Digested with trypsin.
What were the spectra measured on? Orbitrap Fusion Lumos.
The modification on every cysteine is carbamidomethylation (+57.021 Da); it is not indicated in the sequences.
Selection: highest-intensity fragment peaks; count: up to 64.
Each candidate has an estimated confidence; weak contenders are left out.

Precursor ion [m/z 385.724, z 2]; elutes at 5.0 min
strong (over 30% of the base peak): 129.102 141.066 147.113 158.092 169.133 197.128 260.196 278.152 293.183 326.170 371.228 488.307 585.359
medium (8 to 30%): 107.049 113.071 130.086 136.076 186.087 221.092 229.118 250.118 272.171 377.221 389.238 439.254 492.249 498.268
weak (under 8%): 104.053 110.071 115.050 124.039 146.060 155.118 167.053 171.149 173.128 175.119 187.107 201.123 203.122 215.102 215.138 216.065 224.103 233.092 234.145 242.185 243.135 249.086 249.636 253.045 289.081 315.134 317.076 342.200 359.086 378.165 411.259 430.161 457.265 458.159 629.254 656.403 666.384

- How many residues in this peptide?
  Length: 7 residues.

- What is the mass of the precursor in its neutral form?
  769.433 Da, where the mass equals 2 times (m/z − 1.00728).

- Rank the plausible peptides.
  - NAPVELK | 99%

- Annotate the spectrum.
  147.113 = y1 | 260.196 = y2 | 389.238 = y3 | 488.307 = y4 | 585.359 = y5 | 293.183 = y5²⁺ | 656.403 = y6 | 186.087 = b2 | 129.102 = y1-H2O | 130.086 = y1-NH3 | 242.185 = y2-H2O | 371.228 = y3-H2O | 158.092 = a2 | 169.133 = PV-CO internal | 197.128 = PV internal | 201.123 = VE-CO internal | 215.138 = EL-CO internal | 229.118 = VE internal | 243.135 = EL internal | 326.170 = PVE internal | 342.200 = VEL internal | 439.254 = PVEL internal

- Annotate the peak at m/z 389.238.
  The ion at m/z 389.238 is y3, corresponding to the last 3 residues (ELK), charge 1+.